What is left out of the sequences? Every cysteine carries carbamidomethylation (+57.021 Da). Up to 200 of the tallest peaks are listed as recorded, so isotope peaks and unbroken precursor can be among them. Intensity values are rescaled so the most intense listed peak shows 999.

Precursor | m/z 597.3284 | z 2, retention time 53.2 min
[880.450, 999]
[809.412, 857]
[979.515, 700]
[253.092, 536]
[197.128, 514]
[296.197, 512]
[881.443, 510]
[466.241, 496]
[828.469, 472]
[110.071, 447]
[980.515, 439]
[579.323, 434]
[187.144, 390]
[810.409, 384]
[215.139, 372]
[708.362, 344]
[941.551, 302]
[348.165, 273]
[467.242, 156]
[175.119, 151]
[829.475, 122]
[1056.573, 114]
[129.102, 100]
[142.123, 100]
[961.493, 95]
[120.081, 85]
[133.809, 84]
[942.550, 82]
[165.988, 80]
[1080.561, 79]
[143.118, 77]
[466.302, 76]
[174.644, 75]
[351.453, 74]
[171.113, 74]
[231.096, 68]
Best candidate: LTVATEIGSFR
Estimated probability: 99%
Runners-up: none
PTMs: none; Elemental formula: C53H88N14O17; Calculated mass: 1192.6452 Da; Mass error: -2.5 ppm; Share of listed intensity explained: 67%; Bond coverage: 8 of 10; Neutral mass: 1192.642 Da
Marked peaks: y8+ = 880.450, y7+ = 809.412, y9+ = 979.515, b2-H2O+ = 197.128, b3-H2O+ = 296.197, y4+ = 466.241, y9+ iso1 = 980.515, y5+ = 579.323, a2+ = 187.144, y7+ iso1 = 810.409, b2+ = 215.139, y6+ = 708.362, y4+ iso1 = 467.242, y1+ = 175.119, imm(F) = 120.081, y10+ = 1080.561, internal-VA-CO = 143.118, internal-VA = 171.113, internal-TE = 231.096

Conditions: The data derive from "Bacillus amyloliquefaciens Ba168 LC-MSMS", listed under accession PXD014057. The material is from Bacillus amyloliquefaciens. The proteins had been digested by trypsin. Measurements were performed with Q Exactive as the instrument.